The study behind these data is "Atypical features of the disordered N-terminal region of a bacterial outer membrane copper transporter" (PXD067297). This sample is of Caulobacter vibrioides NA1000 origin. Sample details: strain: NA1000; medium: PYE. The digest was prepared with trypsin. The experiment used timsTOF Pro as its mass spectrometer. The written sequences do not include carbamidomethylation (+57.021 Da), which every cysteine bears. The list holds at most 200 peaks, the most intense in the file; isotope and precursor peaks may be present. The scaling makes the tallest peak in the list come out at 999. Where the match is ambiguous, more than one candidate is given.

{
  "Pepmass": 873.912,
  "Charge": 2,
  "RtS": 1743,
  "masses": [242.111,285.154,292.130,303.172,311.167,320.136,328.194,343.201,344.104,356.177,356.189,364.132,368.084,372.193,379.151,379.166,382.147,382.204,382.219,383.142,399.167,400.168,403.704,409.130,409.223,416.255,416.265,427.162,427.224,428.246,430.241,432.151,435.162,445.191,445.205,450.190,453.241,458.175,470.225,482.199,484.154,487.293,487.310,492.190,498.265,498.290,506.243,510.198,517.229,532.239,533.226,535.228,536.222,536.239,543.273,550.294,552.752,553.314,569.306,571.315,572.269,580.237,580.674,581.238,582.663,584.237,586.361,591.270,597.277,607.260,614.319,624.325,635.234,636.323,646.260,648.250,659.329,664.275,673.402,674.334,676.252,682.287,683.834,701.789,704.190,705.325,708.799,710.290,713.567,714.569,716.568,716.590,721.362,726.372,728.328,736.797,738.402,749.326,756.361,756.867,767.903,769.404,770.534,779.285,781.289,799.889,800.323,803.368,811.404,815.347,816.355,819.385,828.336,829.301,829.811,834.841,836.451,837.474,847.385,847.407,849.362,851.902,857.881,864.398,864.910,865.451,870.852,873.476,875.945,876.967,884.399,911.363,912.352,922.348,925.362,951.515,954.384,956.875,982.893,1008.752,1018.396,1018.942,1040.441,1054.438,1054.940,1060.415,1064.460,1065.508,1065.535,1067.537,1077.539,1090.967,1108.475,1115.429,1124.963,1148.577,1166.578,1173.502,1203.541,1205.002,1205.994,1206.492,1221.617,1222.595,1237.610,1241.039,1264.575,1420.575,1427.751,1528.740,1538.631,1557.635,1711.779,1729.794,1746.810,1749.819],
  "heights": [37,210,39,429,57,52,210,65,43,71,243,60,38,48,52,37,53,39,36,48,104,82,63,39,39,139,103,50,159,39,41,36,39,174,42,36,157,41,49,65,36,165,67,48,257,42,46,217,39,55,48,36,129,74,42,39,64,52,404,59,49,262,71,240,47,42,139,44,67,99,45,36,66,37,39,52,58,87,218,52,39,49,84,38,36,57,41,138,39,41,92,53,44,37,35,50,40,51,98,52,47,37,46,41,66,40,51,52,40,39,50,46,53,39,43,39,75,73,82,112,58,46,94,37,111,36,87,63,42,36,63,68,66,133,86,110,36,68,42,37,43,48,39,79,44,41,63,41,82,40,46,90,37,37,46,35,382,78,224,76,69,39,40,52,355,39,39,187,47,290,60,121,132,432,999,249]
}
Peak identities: [(303.172, "y(3)+"), (416.265, "y(4)+"), (487.293, "y(5)+"), (586.361, "y(6)+"), (673.402, "y(7)+"), (836.451, "y(8)+"), (1065.535, "y(10)+"), (1166.578, "y(11)+"), (1237.610, "y(12)+"), (1528.740, "y(14)+"), (382.147, "b(3)+"), (510.198, "b(4)+"), (682.287, "b(6)+"), (911.363, "b(8)+"), (1148.577, "y(11)-H2O+"), (674.334, "y(13)-H2O++"), (756.361, "y(14)-NH3++"), (799.889, "y(15)-NH3++"), (364.132, "b(3)-H2O+"), (492.190, "b(4)-H2O+"), (664.275, "b(6)-H2O+"), (864.910, "prec-H2O++"), (1746.810, "prec+"), (756.867, "y(14)-NH3++ 13C")]
Best hit: MSYQATDNYSVAIGAR
Est. probability: 99%
Modified residues: none | Molecular formula: C74H115N21O26S | Calculated mass: 1745.8043 Da | Explained intensity: 28% | Cleavages seen: 11 of 15 | Taxon: Caulobacter vibrioides | Neutral mass: 1745.809 Da | Specificity: one end was not made by the enzyme | Order taken from the database: M1-S2, D7-N8, G14-R16